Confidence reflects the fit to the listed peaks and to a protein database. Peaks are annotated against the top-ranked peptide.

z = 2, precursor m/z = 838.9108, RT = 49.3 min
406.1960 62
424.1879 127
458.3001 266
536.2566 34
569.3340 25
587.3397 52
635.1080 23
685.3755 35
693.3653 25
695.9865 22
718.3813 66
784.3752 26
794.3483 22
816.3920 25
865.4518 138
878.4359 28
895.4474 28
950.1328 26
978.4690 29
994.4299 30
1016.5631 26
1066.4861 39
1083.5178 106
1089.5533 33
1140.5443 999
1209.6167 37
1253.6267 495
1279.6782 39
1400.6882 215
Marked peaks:
| m/z | ion |
|---|---|
| 458.30 | y4 |
| 587.34 | y5 |
| 718.38 | y6 |
| 865.45 | y7 |
| 1083.52 | y8 |
| 1140.54 | y9 |
| 1253.63 | y10 |
| 1400.69 | y11 |
| 424.19 | b3 |
| 569.33 | y5-H2O |
| 1066.49 | y8-NH3 |
| 794.35 | b6-H2O |
Shortlist:
1. EFFLGW[Dioxidation]FMEPLTK 90%
Error: +6.8 ppm | Neutral mass: 1675.807 Da | Order not shown by the fragments: E1-F2, P10-K13

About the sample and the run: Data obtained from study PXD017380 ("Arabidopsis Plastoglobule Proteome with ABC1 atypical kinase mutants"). The sample was prepared from Arabidopsis thaliana. Experimental condition: strain: Col-0; time: 2.5 weeks growth; medium: soil, 16 hour photoperiod. Digestion protease: trypsin. Mass spectrometer used: Q Exactive.